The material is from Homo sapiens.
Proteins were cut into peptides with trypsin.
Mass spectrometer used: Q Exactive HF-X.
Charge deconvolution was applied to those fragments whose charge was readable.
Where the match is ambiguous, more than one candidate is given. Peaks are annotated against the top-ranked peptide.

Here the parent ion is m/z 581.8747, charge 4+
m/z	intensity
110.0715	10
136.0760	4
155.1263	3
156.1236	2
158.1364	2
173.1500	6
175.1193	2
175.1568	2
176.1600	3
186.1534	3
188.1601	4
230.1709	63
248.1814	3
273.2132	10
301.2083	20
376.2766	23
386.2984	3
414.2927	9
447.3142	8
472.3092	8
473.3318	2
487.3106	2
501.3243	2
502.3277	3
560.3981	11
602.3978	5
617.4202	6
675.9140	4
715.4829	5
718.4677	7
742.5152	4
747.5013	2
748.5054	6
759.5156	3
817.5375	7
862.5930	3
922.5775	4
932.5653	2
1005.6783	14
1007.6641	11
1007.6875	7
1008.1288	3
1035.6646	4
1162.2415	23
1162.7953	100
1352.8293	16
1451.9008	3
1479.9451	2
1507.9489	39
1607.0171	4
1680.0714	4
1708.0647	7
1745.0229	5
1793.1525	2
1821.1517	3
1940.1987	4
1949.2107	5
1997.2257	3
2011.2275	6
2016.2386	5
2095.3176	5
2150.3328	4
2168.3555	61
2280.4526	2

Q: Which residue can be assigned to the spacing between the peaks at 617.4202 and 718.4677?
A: The two peaks differ by 101.0475; this matches threonine (T), residue mass 101.0477.

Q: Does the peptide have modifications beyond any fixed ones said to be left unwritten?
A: Yes. Present: a TMT 6/10/11-plex tag on the N-terminus, a TMT 6/10/11-plex tag on K3, a TMT 6/10/11-plex tag on K6 and a TMT 6/10/11-plex tag on K12.

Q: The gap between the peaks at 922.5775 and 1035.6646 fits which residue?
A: Spacing 113.0871 -> leucine or isoleucine (L/I), residue mass 113.0841.

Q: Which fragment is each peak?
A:
376.2766	y1+ +K[+229.1629]
617.4202	y3+ +LQ
718.4677	y4+ +T
817.5375	y5+ +V
932.5653	y6+ +D
301.2083	b1+ +[+229.1629]-A
759.5156	b3+ +TK[+229.1629]
922.5775	b4+ +Y
1035.6646	b5+ +L
1507.9489	b7+ +K[+229.1629]D
1607.0171	b8+ +V
1708.0647	b9+ +T
1821.1517	b10+ +L
1949.2107	b11+ +Q
487.3106	y2-NH3+
273.2132	a1+
1007.6641	a5+
1479.9451	a7+
1680.0714	a9+
1793.1525	a10+
136.0760	immonium Y
230.1709	intact tag

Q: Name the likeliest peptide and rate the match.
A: [+229.1629]-ATK[+229.1629]YLK[+229.1629]DVTLQK[+229.1629]
Probability correct: 99%
Other possibilities: n/a

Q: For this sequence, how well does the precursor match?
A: The calculated m/z is 581.8735, so the error is +2.0 ppm.

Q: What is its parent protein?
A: Large ribosomal subunit protein uL22 (RPL17, P18621), residues 44 to 55.